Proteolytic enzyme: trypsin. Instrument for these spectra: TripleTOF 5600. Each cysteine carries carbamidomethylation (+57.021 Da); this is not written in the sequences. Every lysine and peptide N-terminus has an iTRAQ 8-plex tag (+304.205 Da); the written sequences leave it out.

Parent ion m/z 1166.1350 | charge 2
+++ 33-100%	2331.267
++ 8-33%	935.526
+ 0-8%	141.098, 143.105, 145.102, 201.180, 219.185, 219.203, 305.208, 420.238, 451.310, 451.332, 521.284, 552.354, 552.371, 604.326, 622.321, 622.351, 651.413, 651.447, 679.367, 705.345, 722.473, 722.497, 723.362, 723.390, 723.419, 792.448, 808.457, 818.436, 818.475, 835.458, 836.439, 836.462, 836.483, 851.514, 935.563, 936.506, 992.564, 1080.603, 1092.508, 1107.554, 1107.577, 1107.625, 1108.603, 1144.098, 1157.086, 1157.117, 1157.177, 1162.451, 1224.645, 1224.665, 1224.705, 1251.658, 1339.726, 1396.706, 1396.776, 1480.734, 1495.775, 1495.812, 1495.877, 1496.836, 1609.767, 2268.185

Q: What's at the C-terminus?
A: The residue is lysine (K).

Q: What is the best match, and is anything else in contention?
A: DTTTIVGDGSTQEAVTK (99%)

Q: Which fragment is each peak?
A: y1 +K = 451.310 | y2 +T = 552.371 | y4 +AV = 722.473 | y5 +E = 851.514 | y7 +TQ = 1080.603 | y9 +GS = 1224.665 | y10 +D = 1339.726 | y11 +G = 1396.706 | y12 +V = 1495.775 | b1 +D = 420.238 | b2 +T = 521.284 | b3 +T = 622.321 | b4 +T = 723.390 | b5 +I = 836.462 | b6 +V = 935.526 | b7 +G = 992.564 | b8 +D = 1107.577 | b10 +GS = 1251.658 | b12 +TQ = 1480.734 | b13 +E = 1609.767 | b3-H2O = 604.326 | b5-H2O = 818.436 | parent-H2O++ = 1157.117